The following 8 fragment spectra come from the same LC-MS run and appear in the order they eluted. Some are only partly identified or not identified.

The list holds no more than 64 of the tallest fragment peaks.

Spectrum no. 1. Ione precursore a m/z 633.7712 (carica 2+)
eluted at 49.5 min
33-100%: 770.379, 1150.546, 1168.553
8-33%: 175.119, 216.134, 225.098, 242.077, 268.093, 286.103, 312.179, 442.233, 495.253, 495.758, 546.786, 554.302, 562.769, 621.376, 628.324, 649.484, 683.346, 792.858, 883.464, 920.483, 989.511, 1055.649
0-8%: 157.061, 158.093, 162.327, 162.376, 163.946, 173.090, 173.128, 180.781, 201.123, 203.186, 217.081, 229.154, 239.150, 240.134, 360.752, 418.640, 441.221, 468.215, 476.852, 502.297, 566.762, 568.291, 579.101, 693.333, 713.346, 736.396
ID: S[+79.9663]TDLSELEHR (0.70); else ST[+79.9663]DLSELEHR (0.30)
Positional isomers that this scan does not fully resolve.
Labelled peaks for the leading candidate: 158.093 (y1-NH3), 175.119 (y1), 286.103 (b3-H3PO4), 312.179 (y2), 441.221 (y3), 442.233 (y7(2+)), 554.302 (y4), 683.346 (y5), 770.379 (y6), 883.464 (y7)

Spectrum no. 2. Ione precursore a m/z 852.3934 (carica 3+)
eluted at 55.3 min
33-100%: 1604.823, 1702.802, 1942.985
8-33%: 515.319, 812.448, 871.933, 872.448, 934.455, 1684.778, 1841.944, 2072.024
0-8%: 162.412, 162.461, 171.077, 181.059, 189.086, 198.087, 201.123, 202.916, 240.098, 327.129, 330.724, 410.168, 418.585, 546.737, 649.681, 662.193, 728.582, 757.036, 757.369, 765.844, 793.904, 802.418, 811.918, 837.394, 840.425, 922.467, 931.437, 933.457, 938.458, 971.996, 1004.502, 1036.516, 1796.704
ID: TSS[+79.9663]QETVSM[+15.9949]EGSRPAVPAEPGTLK (0.65); else TS[+79.9663]SQETVSM[+15.9949]EGSRPAVPAEPGTLK (0.15); else T[+79.9663]SSQETVSM[+15.9949]EGSRPAVPAEPGTLK (0.10)
Positional isomers that this scan does not fully resolve.
Labelled peaks for the leading candidate: 171.077 (b2-H2O), 189.086 (b2), 201.123 (y4-NH3(2+)), 515.319 (y5), 812.448 (y8), 871.933 (y17(2+)), 971.996 (y19(2+)), 1036.516 (y20(2+)), 1841.944 (y18), 1942.985 (y19), 2072.024 (y20)

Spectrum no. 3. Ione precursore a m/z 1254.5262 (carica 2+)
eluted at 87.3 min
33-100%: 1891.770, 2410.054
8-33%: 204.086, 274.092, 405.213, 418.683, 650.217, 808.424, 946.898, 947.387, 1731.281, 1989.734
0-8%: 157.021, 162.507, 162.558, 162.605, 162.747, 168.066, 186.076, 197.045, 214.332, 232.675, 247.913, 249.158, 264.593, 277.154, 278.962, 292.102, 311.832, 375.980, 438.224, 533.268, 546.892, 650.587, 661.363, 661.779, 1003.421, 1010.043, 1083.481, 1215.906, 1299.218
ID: IYQLPDADS[+79.9663]DEDEEFKEQTR (0.90)
Labelled peaks: 249.158 (a2), 277.154 (b2), 405.213 (b3), 533.268 (y4), 661.363 (y5), 808.424 (y6), 946.898 (y16-H3PO4(2+))

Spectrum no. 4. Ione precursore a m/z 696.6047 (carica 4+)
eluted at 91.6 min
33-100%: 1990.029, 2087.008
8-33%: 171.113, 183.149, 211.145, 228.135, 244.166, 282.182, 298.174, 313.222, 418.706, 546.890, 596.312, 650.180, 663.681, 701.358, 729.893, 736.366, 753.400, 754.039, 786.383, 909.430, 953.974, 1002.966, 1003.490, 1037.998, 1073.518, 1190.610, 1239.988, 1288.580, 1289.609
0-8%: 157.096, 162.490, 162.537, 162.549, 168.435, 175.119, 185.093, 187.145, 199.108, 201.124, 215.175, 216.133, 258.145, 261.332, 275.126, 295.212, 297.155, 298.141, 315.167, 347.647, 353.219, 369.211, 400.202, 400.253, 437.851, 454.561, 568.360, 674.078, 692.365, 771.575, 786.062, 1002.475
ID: GLGISPLAAADGASVSKPEIS[+79.9663]VSAHGSPK (0.40); else GLGISPLAAADGASVSKPEISVSAHGS[+79.9663]PK (0.30); else GLGISPLAAADGASVSKPEISVS[+79.9663]AHGSPK (0.15)
Positional isomers that this scan does not fully resolve.
Labelled peaks for the leading candidate: 157.096 (y3-H2O(2+)), 171.113 (b2), 228.135 (b3), 244.166 (y2), 258.145 (internal GIS), 282.182 (internal PLA), 298.174 (internal ISP), 315.167 (internal GASV), 353.219 (internal PLAA), 369.211 (internal SPLA), 596.312 (y6), 786.062 (y24(3+)), 909.430 (y18(2+)), 1002.475 (y20(2+)), 1037.998 (y21(2+)), 1073.518 (y22(2+)), 1190.610 (y12-H3PO4), 1288.580 (y12)

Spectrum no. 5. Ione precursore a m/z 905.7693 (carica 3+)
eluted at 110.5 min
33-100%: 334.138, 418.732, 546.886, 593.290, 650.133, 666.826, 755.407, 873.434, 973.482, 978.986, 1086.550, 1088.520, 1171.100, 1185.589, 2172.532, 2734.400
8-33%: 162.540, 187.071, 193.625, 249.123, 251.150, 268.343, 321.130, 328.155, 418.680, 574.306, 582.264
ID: FEGLTIAQKS[+79.9663]LDFPDTVERPEDK (0.90)
Labelled peaks: 187.071 (internal EG), 249.123 (a2), 334.138 (b3), 593.290 (y10(2+)), 666.826 (y11(2+)), 873.434 (b16-H3PO4(2+)), 973.482 (y8), 978.986 (y17-H3PO4(2+)), 1088.520 (y9), 1171.100 (y21-H3PO4(2+)), 1185.589 (y10)

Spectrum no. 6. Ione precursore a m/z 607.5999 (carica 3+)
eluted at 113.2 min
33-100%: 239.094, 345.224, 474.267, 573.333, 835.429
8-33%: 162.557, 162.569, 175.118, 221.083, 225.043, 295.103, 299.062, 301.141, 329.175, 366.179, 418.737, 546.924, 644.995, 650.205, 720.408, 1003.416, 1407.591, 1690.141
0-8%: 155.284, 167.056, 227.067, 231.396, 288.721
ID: NKDQGS[+79.9663]FEDFVEGLR (0.90)
Labelled peaks: 175.118 (y1), 345.224 (y3), 474.267 (y4), 573.333 (y5), 720.408 (y6), 835.429 (y7), 1003.416 (b9-H3PO4)

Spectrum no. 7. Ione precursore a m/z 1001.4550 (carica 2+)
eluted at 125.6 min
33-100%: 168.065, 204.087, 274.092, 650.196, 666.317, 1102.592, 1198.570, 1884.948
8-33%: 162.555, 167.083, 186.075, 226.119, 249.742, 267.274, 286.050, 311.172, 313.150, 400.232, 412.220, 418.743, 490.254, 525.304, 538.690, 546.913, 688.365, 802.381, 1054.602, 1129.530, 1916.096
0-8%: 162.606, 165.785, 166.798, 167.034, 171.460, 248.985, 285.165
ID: SPQVLYSPVS[+79.9663]PLSS[+79.9663]PQR (0.55); else SPQVLYSPVS[+79.9663]PLS[+79.9663]SPQR (0.10); else SPQVLYS[+79.9663]PVSPLSS[+79.9663]PQR (0.10); else SPQVLYS[+79.9663]PVS[+79.9663]PLSSPQR (0.05)
Positional isomers that this scan does not fully resolve.
Labelled peaks for the leading candidate: 167.083 (b2-H2O), 285.165 (y2-H2O), 313.150 (b3), 400.232 (y3), 412.220 (b4), 525.304 (b5), 688.365 (b6), 1129.530 (y10-H3PO4)

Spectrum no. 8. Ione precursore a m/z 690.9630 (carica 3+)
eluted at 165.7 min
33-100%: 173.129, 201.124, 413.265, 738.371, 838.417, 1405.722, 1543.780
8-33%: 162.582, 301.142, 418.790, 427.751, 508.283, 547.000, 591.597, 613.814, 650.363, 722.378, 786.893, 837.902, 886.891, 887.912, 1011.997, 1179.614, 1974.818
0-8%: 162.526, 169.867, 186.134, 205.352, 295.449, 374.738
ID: SLMS[+79.9663]S[+79.9663]PEDLTKDFEALK (0.80)
Labelled peaks: 173.129 (a2), 201.124 (b2), 722.378 (y6), 886.891 (y15-H3PO4(2+)), 1179.614 (y10), 1405.722 (y12)

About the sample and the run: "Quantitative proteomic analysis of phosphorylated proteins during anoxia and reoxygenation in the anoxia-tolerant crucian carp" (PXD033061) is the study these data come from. Sample species: Carassius carassius. The digestion used trypsin. The measurements were made on Q Exactive.